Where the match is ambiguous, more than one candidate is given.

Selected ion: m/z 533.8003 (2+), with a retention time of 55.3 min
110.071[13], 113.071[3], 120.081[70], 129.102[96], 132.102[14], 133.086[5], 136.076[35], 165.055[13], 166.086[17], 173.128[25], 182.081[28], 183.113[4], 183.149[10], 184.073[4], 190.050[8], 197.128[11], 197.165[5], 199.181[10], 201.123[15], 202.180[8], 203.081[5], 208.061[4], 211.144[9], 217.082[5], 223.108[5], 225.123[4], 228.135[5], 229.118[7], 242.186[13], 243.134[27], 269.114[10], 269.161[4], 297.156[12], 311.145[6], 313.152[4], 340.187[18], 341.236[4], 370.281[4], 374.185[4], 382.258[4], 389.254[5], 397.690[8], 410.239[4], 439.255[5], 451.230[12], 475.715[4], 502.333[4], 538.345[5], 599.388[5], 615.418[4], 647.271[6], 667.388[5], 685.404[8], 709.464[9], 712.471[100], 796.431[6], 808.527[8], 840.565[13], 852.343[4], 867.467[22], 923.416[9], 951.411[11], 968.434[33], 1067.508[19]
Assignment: KLFPQAISY, very high, 99%
Mods: none; Formula: C52H79N11O13; Precursor mass error: +0.2 ppm; Cleavages seen: 5 of 8; Protein: Leishmanolysin-like peptidase (LMLN, Q96KR4); Residues: 110-118; Neutral mass: 1065.586 Da
Peaks accounted for:
110.071[13] [unknown], 113.071[3] [unknown], 120.081[70] [immonium F], 129.102[96] [unknown], 132.102[14] [unknown], 133.086[5] [unknown], 136.076[35] [immonium Y], 165.055[13] [unknown], 166.086[17] [unknown], 173.128[25] [unknown], 182.081[28] [y1], 183.113[4] [unknown], 183.149[10] [unknown], 184.073[4] [unknown], 190.050[8] [unknown], 197.128[11] [unknown], 197.165[5] [unknown], 199.181[10] [unknown], 201.123[15] [unknown], 202.180[8] [unknown], 203.081[5] [unknown], 208.061[4] [unknown], 211.144[9] [unknown], 217.082[5] [unknown], 223.108[5] [unknown], 225.123[4] [unknown], 228.135[5] [unknown], 229.118[7] [unknown], 242.186[13] [b2], 243.134[27] [unknown], 269.114[10] [y2], 269.161[4] [unknown], 297.156[12] [int. PQA], 311.145[6] [unknown], 313.152[4] [unknown], 340.187[18] [unknown], 341.236[4] [unknown], 370.281[4] [unknown], 374.185[4] [unknown], 382.258[4] [unknown], 389.254[5] [b3], 397.690[8] [unknown], 410.239[4] [int. PQAI], 439.255[5] [unknown], 451.230[12] [unknown], 475.715[4] [unknown], 502.333[4] [unknown], 538.345[5] [unknown], 599.388[5] [unknown], 615.418[4] [unknown], 647.271[6] [unknown], 667.388[5] [b6-H2O], 685.404[8] [b6], 709.464[9] [unknown], 712.471[100] [unknown], 796.431[6] [unknown], 808.527[8] [unknown], 840.565[13] [unknown], 852.343[4] [unknown], 867.467[22] [unknown], 923.416[9] [unknown], 951.411[11] [unknown], 968.434[33] [unknown], 1067.508[19] [unknown]

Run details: Sample from Homo sapiens. Conditions of this sample: material: lung tumor tissue; clinical group: non-small cell lung carcinoma; extract: MHC class I immunoprecipitation (W6/32), eluted peptides. Keep in mind that nobody digested this sample with a protease before measuring it. Instrument: orbitrap.